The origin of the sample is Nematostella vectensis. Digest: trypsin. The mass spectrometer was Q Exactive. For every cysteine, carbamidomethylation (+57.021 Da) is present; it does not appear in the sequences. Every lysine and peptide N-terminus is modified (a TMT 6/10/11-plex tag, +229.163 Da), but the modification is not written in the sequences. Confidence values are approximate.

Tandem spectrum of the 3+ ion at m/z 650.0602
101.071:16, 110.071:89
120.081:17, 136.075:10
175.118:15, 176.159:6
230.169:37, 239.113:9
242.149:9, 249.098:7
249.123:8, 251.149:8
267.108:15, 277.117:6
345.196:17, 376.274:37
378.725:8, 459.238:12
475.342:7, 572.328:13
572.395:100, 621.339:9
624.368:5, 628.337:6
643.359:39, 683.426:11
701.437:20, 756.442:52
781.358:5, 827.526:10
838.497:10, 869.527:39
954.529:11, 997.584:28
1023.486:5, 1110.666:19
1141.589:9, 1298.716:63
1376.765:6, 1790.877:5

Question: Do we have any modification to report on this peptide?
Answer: No modification to report.

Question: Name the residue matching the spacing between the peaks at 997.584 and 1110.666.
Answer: The difference is 113.082, which corresponds to leucine or isoleucine (L/I), residue mass 113.084.

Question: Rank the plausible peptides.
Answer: NDIALLQLHEPVK
Probability correct: 0.95

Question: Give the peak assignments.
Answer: 101.071 = imm. Q; 110.071 = imm. H; 230.169 = tag ion; 239.113 = internal HE-CO; 242.149 = internal LQ; 249.098 = internal HE-H2O; 251.149 = internal LH; 267.108 = internal HE; 376.274 = y1; 459.238 = b2; 475.342 = y2; 572.328 = b3; 572.395 = y3; 624.368 = b9(2+); 643.359 = b4; 683.426 = y4-H2O; 701.437 = y4; 756.442 = b5; 838.497 = y5; 869.527 = b6; 997.584 = b7; 1110.666 = b8; 1376.765 = b10

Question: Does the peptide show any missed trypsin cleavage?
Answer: No, none.

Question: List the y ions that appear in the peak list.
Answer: y1, y2, y3, y4 and y5.

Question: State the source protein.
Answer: Peptidase S1 domain-containing protein (NEMVEDRAFT_v1g105779, A7S5Y0), residues 90 to 102.

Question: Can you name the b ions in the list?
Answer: b2, b3, b4, b5, b6, b7, b8, b9 and b10.